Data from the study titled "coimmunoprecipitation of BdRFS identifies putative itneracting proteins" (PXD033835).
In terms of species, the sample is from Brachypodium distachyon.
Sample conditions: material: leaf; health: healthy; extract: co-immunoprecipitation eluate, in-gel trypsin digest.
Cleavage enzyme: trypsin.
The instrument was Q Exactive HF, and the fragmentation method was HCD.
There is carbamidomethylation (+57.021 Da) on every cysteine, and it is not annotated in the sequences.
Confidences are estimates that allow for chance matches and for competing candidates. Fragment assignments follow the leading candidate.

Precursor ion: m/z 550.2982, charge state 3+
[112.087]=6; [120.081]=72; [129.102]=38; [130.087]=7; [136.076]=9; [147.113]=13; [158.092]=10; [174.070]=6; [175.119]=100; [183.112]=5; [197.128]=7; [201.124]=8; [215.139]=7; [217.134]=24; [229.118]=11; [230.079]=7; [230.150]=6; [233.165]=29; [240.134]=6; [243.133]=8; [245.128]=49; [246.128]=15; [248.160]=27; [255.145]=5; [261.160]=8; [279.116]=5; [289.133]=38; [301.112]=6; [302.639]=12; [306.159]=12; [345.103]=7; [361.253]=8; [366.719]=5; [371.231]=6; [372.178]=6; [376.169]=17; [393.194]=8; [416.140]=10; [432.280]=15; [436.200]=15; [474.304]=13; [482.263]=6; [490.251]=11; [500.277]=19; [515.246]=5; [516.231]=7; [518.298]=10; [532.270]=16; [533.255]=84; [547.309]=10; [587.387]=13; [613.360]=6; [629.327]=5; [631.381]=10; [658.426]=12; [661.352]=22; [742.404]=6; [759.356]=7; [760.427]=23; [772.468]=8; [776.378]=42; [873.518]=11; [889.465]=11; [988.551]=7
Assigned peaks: 147.113 y_1, 248.160 y_2, 432.280 y_4, 547.309 y_5, 661.352 y_6, 776.378 y_7, 889.465 y_8, 261.160 b_2, 518.298 b_4, 631.381 b_5, 760.427 b_6, 129.102 y_1-H2O, 130.087 y_1-NH3, 230.150 y_2-H2O, 759.356 y_7-NH3, 233.165 a_2, 301.112 NDA internal, 345.103 DND internal, 371.231 LKE internal, 372.178 ELE internal, 416.140 DNDA internal, 120.081 imm. F
Leading candidate: FLKELEIDNDALTK
Probability correct: 99%
Mods: none; Theoretical neutral mass: 1647.8720 Da; Precursor error: +0.5 ppm; Matched intensity: 38%; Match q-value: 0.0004; Residues whose order the peaks leave open: F1-L2, K3-E4, A11-L12